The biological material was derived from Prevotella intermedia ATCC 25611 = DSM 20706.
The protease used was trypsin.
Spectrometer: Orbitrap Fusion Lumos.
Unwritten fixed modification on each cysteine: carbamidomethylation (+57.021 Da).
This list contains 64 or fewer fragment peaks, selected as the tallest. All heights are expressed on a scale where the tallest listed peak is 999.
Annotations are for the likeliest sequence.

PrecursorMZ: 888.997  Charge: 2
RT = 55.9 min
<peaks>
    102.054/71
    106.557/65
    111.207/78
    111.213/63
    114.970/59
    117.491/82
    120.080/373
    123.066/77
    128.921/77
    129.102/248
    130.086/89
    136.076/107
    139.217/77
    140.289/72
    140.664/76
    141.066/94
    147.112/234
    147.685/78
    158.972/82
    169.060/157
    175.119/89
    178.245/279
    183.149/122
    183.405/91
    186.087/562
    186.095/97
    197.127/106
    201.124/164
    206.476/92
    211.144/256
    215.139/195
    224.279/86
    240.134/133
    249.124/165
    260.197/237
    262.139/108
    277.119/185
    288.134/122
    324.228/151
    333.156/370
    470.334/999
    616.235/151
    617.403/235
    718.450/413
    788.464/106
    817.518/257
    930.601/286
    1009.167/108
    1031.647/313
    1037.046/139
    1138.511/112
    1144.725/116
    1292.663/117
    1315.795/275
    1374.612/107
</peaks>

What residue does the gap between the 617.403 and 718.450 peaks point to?
Between the peaks lies a gap of 101.047, matching threonine (T), for which the residue mass is 101.048.

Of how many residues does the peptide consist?
16 amino acid residues.

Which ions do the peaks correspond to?
102.054  Imm-E
120.080  Imm-F
129.102  y1-18
130.086  y1-17
147.112  y1
169.060  b2-17
183.149  int. PL-28
186.087  b2
197.127  int. LT-18
201.124  int. VT
211.144  int. PL
215.139  int. LT
249.124  int. TF
260.197  y2
277.119  int. FE
324.228  int. PLL
333.156  b3
470.334  y4
616.235  b6-17
617.403  y5
718.450  y6
817.518  y7
930.601  y8
1031.647  y9
1144.725  y10
1315.795  y12

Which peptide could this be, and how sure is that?
1. ANFEGNLTLVTFPLLK 99%

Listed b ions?
b2 and b3.

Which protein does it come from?
Arginine--tRNA ligase (argS, A0A2G8I9R8), residues 35 to 50.

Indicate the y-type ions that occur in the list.
y1, y2, y4, y5, y6, y7, y8, y9, y10 and y12.

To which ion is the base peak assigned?
Ion: y4. m/z: 470.334. Corresponds to the last 4 residues (PLLK), charge 1+.